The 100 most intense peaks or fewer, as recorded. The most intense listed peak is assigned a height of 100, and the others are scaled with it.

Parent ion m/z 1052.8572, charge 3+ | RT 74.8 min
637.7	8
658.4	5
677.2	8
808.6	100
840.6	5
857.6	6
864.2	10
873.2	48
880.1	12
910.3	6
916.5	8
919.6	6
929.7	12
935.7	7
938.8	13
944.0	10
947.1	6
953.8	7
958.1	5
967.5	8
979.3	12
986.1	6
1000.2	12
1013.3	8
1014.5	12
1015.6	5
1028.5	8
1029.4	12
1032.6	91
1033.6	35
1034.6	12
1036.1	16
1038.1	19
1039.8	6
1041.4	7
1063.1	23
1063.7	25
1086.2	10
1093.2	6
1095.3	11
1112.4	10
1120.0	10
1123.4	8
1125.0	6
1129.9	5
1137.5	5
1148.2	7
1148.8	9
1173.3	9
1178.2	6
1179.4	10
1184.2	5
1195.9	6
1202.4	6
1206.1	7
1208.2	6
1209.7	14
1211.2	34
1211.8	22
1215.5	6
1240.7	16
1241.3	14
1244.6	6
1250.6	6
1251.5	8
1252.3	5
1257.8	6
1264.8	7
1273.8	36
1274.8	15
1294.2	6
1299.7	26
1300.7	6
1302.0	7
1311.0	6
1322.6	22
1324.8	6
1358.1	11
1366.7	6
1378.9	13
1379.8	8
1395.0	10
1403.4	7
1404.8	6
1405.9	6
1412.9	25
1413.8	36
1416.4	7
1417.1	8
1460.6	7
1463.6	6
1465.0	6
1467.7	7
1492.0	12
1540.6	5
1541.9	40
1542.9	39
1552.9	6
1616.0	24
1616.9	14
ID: AEEIAYGQGLPAVIEPNMPM[Oxidation]IDAIVEDVR
ID confidence: probable
Mods: oxidation on M20
Molecular formula: C138H222N34O46S2
Theoretical neutral mass: 3155.5519 Da
Intensity explained: 54%
Measured neutral mass: 3155.550 Da
Order not shown by the fragments: A1-E3, G7-Q8, P11-A12, P16-N17, P19-I21, D22-V28
Interpreted peaks:
y11++ 637.7
y14++ 808.6
y15-H2O++ 864.2
y15++ 873.2
y8 916.5
b9 919.6
y16++ 929.7
y17++ 979.3
y18++ or b10-H2O 1014.5
b10 1032.6
b10 M+1 1033.6
y19++ 1063.1
b21-H2O++ 1112.4
y20++ 1120.0
y21++ 1148.2
y23++ 1240.7
y11 1273.8
y11 M+1 1274.8
b13 1299.7
b13 M+1 1300.7
y24++ 1322.6
y25++ 1358.1
y12 1404.8
b14 1412.9
y26++ 1413.8
b28++ 1492.0
b15 1541.9
b15 M+1 1542.9
y14 1616.0
y14 M+1 1616.9

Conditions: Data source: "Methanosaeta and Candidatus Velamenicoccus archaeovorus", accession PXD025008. Conditions of this sample: run type: fraction series; organism: Methanosaeta and Candidatus Velamenicoccus archaeovorus (enrichment culture); material: cells; medium: methanogenic medium with limonene as carbon source; fraction: gel slice 10. Peptides were produced with trypsin as the protease. Mass spectrometer: LTQ Orbitrap Velos. Fragmentation method: CID. Fragment masses are of low resolution, good to about 0.5 m/z.